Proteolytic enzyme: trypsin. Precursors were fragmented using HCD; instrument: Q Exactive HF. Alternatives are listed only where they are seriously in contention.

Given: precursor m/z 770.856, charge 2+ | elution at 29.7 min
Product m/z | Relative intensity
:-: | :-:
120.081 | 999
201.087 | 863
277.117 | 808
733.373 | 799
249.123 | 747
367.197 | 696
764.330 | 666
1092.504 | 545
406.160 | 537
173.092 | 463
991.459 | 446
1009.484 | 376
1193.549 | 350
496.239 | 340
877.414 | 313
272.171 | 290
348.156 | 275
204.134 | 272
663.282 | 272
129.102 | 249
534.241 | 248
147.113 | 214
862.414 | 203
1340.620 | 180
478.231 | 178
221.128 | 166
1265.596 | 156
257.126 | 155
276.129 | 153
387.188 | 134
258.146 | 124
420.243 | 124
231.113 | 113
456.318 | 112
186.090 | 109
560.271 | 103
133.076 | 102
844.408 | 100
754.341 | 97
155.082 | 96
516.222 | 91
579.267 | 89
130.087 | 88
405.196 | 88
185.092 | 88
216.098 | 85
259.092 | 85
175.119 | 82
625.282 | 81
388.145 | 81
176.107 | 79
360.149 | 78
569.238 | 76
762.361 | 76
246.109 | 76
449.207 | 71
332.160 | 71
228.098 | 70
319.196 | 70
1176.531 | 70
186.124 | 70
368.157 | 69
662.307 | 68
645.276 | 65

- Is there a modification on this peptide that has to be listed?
  No, nothing to report.

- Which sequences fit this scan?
  AEFTTNLTEEEEK, confident

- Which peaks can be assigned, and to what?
  120.081 (imm. F), 129.102 (y1-18), 130.087 (y1-17), 147.113 (y1), 173.092 (a2), 201.087 (b2), 216.098 (internal TN), 221.128 (internal FT-28), 231.113 (internal FT-18), 249.123 (internal FT), 258.146 (y2-18), 259.092 (internal EE), 277.117 (internal EF), 348.156 (b3), 387.188 (y3-18), 405.196 (y3), 449.207 (b4), 534.241 (y4), 645.276 (y5-18), 662.307 (y11-17^2), 663.282 (y5), 764.330 (y6), 877.414 (y7), 991.459 (y8), 1092.504 (y9), 1176.531 (y10-17), 1193.549 (y10), 1340.620 (y11)